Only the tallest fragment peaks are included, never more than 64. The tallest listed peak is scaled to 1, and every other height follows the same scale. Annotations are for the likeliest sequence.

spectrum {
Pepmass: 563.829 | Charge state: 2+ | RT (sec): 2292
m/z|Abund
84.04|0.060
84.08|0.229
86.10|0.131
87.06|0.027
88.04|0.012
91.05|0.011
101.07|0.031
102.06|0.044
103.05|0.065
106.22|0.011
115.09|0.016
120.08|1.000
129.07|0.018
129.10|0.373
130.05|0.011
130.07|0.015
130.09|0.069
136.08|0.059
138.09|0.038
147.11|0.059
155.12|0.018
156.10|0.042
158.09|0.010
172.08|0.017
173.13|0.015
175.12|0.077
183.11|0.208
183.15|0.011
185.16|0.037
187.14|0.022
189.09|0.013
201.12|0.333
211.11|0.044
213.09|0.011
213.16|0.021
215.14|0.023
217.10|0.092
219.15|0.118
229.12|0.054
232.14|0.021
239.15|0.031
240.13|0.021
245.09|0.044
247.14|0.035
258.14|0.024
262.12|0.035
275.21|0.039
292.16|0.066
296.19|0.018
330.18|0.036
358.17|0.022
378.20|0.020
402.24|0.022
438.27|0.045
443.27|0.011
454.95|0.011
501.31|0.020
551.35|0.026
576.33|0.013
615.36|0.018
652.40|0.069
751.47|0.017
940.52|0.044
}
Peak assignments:
84.04  immonium E-18
84.08  immonium K-17
86.10  immonium L/I
102.06  a1
120.08  immonium F
129.10  y1-18
130.09  y1-17
136.08  immonium Y
147.11  y1
187.14  TL-28 internal
201.12  a2
211.11  b2-18
215.14  TL internal
219.15  VF-28 internal
229.12  b2
247.14  VF internal
275.21  y2
292.16  YK internal
358.17  b3-18
378.20  TLY internal
438.27  y3
551.35  y4
652.40  y5
751.47  y6
Proposed sequence: EVFVTLYKK 0.99
Modified residues: none | Chemical formula: C55H87N11O14 | Calculated mass: 1125.6434 Da | Intensity explained: 71% | Bond coverage: 7 of 8 | Organism: Priestia megaterium | Precursor neutral mass: 1125.643 Da
Likely interfering peptide: FNTEQKPLDNVNIR (3+), giving y1 175.12, b2 262.12, y3 402.24, y4 501.31, y5 615.36, y8 940.52

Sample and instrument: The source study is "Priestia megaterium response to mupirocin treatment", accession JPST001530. The material is from Priestia megaterium NBRC 15308 = ATCC 14581. The sample: strain: NBRC 15308 (ATCC 14581). The peptides come from proteins digested with trypsin. Mass spectrometer: Q Exactive.